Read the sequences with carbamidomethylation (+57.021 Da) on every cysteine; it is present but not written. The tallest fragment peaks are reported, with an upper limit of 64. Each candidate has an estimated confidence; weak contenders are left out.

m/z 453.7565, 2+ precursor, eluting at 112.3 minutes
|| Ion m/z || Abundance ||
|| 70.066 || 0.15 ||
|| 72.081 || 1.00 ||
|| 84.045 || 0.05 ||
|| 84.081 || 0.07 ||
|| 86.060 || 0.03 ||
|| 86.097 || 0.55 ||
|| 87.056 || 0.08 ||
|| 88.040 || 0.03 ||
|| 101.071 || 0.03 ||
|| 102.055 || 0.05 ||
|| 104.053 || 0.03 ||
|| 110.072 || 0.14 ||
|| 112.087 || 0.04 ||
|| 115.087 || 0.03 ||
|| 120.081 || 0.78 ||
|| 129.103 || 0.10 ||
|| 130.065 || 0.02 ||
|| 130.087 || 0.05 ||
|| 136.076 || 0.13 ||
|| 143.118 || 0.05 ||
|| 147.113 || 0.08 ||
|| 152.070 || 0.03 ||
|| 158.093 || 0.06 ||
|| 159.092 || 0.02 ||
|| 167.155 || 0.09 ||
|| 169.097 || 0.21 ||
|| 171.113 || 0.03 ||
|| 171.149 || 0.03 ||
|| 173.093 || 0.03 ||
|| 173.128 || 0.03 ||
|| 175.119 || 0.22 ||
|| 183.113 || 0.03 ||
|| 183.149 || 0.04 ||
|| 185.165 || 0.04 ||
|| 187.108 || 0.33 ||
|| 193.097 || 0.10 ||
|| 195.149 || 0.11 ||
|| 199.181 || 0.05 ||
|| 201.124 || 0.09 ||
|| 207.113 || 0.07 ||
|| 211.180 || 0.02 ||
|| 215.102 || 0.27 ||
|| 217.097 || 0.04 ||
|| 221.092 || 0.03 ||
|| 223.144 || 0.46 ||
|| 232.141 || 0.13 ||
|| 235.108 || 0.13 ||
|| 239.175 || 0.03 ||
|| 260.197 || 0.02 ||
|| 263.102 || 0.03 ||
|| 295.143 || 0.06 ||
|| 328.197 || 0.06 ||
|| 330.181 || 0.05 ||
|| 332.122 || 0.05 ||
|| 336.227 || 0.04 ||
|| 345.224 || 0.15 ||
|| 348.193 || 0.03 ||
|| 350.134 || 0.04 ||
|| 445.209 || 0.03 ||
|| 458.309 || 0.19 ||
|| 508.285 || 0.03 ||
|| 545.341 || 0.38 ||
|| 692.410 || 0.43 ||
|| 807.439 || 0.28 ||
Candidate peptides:
  VDFSLLGR - high, 99%
Mods: none
Elemental formula: C41H67N11O12
Error: +1.5 ppm
Cleavages seen: 7 of 7
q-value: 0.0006
From protein: Uncharacterized protein F54D1.6 (F54D1.6, Q20762)
Organism: Caenorhabditis elegans
Neutral mass: 905.498 Da
Labelled peaks: 72.08 is V immonium; 86.10 is L/I immonium; 88.04 is D immonium; 112.09 is R-NH3 immonium; 120.08 is F immonium; 143.12 is internal LG-CO; 158.09 is y1-NH3; 171.11 is internal LG; 173.13 is internal SL-CO; 175.12 is y1; 183.11 is internal SL-H2O; 187.11 is a2; 201.12 is internal SL; 207.11 is internal FS-CO; 215.10 is b2; 217.10 is internal FS-H2O; 232.14 is y2; 235.11 is internal FS; 263.10 is internal DF; 328.20 is y3-NH3; 330.18 is internal FSL-H2O; 332.12 is internal DFS-H2O; 345.22 is y3; 348.19 is internal FSL; 350.13 is internal DFS; 458.31 is y4; 545.34 is y5; 692.41 is y6; 807.44 is y7

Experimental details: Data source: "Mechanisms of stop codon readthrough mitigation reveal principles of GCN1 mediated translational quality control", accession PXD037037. Species in the dataset: Caenorhabditis elegans and Homo sapiens. Enzyme: trypsin. Recorded with HCD fragmentation (instrument: Q Exactive HF).